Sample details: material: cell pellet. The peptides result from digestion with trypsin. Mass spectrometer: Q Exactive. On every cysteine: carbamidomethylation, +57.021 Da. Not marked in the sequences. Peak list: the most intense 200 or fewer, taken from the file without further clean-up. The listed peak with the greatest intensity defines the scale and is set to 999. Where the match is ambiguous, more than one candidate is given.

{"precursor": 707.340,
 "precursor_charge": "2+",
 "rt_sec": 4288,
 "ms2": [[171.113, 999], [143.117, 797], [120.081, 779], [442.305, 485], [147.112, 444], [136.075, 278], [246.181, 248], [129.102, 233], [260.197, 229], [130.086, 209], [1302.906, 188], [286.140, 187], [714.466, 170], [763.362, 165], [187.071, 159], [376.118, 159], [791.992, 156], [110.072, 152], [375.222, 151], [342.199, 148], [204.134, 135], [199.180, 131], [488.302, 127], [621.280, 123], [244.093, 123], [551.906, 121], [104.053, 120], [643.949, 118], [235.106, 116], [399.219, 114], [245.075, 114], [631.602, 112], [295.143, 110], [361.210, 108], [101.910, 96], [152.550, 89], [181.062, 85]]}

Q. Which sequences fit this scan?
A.
#1 IGADFFAAMEDVK 99%

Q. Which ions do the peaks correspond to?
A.
* 147.112 = y(1)+
* 246.181 = y(2)+
* 361.210 = y(3)+
* 763.362 = y(7)+
* 171.113 = b(2)+
* 129.102 = y(1)-H2O+
* 130.086 = y(1)-NH3+
* 143.117 = a(2)+
* 187.071 = int(AD)
* 244.093 = int(GAD)
* 245.075 = int(ED)
* 295.143 = int(FF)
* 376.118 = int(MED)
* 104.053 = imm. M
* 120.081 = imm. F

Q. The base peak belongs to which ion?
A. m/z 171.113 is due to b(2)+, that is, the first 2 residues (IG), charge 1+.

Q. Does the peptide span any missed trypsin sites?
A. None.